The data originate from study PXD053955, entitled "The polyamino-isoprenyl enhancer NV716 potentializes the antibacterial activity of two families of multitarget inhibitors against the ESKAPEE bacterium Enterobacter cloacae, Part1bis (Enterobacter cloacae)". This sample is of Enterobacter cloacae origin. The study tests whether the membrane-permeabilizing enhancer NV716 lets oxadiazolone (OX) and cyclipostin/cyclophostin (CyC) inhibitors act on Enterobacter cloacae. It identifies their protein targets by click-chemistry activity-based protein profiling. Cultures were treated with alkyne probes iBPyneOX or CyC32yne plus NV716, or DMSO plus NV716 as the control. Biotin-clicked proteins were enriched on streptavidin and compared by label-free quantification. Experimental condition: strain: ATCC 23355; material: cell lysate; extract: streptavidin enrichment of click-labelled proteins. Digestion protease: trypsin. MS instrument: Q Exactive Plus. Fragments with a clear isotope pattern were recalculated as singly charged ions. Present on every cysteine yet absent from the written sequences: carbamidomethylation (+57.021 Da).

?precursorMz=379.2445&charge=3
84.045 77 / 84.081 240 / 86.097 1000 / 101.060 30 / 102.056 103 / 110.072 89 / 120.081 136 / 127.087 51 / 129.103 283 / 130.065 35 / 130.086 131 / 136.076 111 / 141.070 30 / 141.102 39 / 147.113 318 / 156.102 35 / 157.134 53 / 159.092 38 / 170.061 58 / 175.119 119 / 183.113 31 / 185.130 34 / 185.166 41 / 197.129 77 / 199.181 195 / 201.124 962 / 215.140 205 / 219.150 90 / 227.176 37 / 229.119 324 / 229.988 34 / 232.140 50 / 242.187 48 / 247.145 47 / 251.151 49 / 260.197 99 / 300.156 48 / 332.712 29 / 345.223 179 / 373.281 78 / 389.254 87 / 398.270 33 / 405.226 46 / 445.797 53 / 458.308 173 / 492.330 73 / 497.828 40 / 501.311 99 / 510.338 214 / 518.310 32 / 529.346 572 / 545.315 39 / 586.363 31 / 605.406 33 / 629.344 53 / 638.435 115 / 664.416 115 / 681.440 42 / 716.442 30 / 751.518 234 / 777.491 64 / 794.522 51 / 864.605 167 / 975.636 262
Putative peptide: VELLK[Carbamyl]HLLK, 80%; alternatively [Carbamyl]-VELLKHLLK, 10%
The doubt is over which residue is modified.
Neutral mass: 1134.712 Da
Peak identities (first sequence): 84.045 imm(E-H2O), 84.081 imm(K-NH3), 86.097 imm(L/I), 102.056 imm(E), 110.072 imm(H), 129.103 y1-H2O, 130.086 y1-NH3, 147.113 y1, 199.181 int(LL-CO), 201.124 a2, 227.176 int(LL), 229.119 b2, 242.187 y2-H2O, 251.151 int(HL), 260.197 y2, 332.712 y5-NH3 2+, 373.281 y3, 389.254 y6-NH3 2+, 445.797 y7-NH3 2+, 492.330 y4-H2O, 510.338 y4, 664.416 y5-NH3, 681.440 y5, 794.522 y6